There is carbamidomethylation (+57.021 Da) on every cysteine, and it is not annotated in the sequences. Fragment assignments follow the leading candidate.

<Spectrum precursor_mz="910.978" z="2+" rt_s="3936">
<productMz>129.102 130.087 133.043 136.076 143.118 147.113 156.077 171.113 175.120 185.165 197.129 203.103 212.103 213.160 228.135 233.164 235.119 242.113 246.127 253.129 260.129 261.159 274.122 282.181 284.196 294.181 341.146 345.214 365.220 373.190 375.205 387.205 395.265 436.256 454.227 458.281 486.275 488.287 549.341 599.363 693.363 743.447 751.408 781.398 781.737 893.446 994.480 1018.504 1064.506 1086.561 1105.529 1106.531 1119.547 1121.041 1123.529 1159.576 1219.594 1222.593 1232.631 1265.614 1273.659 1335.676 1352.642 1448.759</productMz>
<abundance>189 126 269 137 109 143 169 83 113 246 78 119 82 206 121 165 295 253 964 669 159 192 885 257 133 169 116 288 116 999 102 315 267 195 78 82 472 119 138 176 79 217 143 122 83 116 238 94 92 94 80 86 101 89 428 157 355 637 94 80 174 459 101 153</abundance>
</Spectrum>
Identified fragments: y1-H2O (129.102) | y1-NH3 (130.087) | imm C(cam) (133.043) | y1 (147.113) | a2 (185.165) | b2 (213.160) | y2 (294.181) | y3 (365.220) | b3 (373.190) | CII internal (387.205) | y4 (436.256) | a4 (458.281) | b4 (486.275) | y5 (549.341) | b5 (599.363) | y7 (751.408) | y9 (994.480) | y10-H2O (1105.529) | y10-H2O isotope (1106.531) | y10 (1123.529) | y11 (1222.593) | y12 (1335.676) | y13 (1448.759)
Best candidate: LVCIIVENESDIAAFK (0.99)
Formula: C81H133N19O26S
Calculated mass: 1819.9390 Da
Share of listed intensity explained: 43%
Cleavages seen: 12 of 15
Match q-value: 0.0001
Protein match: dihydrolipoyllysine-residue acetyltransferase (PSYICH_LOCUS13433, A0A9P0D801)
Protein positions: 143-158
Protein's organism: Psylliodes chrysocephalus

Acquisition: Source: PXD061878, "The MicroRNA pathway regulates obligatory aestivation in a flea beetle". The sample was sourced from Psylliodes chrysocephalus. Conditions of this sample: material: whole body, adult females (pool of 4). The proteins were cleaved with trypsin. Mass spectrometer Q Exactive, fragmentation HCD.